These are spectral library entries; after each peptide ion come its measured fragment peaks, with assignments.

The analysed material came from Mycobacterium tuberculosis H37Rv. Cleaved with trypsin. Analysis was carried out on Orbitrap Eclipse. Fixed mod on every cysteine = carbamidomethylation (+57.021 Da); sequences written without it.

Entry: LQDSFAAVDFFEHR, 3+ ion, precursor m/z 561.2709
110.071 7 imm H
119.049 22
120.081 77 imm F
122.988 7
129.878 8
130.866 8
131.118 27
133.086 12
136.075 20
143.118 16
156.065 8
157.133 10
175.119 34 y1
177.091 25
181.666 36
182.783 9
185.164 13
191.117 9
195.059 9
199.107 8
199.181 13
207.113 10 int. SF-CO
213.161 22
215.105 17 int. VD
225.124 20 b2-NH3
226.120 12
235.108 16 int. SF
242.150 29 b2
243.185 10
312.178 26 y2
326.245 14
332.125 39
357.180 13 b3
394.298 14
421.174 12 int. DSFA
441.223 20 y3
461.165 18
501.021 26
516.046 24
520.912 11
532.205 16
546.269 24 y9^2+
588.289 43 y4
720.835 15 y12^2+
735.358 48 y5
850.386 100 y6
900.494 15
949.455 58 y7
1020.497 52 y8
1091.527 39 y9
Est. probability: 99%

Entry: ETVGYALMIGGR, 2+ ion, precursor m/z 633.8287
119.049 22
120.081 8
129.102 4
136.076 17 imm Y
140.071 5
141.066 3
147.113 3
171.113 3 int. IG
173.129 5 int. TV-CO
175.119 8 y1
181.654 5
185.092 11
185.165 3
187.144 7
193.097 6
195.076 12
197.128 3
201.124 4 int. TV
203.103 8 a2
213.087 21 b2-H2O
215.139 6
226.119 7
231.097 11 b2
232.142 4 y2
244.168 4
266.150 6
285.156 4
288.136 4
289.162 19 y3
292.130 3 int. GYA
294.145 13
312.156 13 b3-H2O
315.129 3
320.160 3 int. VGY
322.188 6
369.178 19 b4-H2O
387.191 4 b4
402.247 18 y4
424.256 3
439.239 3
504.248 9
510.270 3 y10-NH3^2+
532.242 11 b5-H2O
533.288 36 y5
566.271 14
572.274 3
575.806 6
588.930 4
603.289 13
604.282 3
615.815 4
624.319 7
624.807 4
646.371 45 y6
686.412 3
716.357 5 b7-H2O
717.408 83 y7
780.356 5
782.494 6
880.469 28 y8
937.491 100 y9
939.436 3
1036.558 34 y10
1051.512 6
Est. probability: 99%

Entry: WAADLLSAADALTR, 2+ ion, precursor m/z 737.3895
120.081 7
129.102 6
130.065 8
158.096 7
159.091 19 imm W
169.133 44
175.119 7 y1
181.662 5
197.129 10
230.129 18 a2
241.097 8
258.123 23 b2
316.163 5
326.173 10
329.161 9 b3
333.189 10
358.213 7
371.195 8 int. AADL
427.162 13
441.199 20
444.188 12 b4
446.273 14
460.288 21 y4
480.729 8
505.249 17
512.257 8
529.276 7 a5
540.259 7
547.321 28
557.273 11 b5
575.317 7 y5
617.328 8
646.353 17 y6
670.354 5 b6
684.372 6
694.389 64
700.331 15
710.372 7
710.704 5
712.409 8
717.389 26 y7
718.383 7
748.371 6
785.419 6
793.457 26
804.422 93 y8
813.414 29
831.423 12
837.449 5
896.451 21
908.483 40
914.461 16
917.505 69 y9
960.449 24
978.459 28
1019.514 11
1030.588 25 y10
1037.525 100
1136.594 12
1145.615 28 y11
1215.630 5
1216.651 48 y12
1233.645 62
1287.691 14 y13
Est. probability: 99%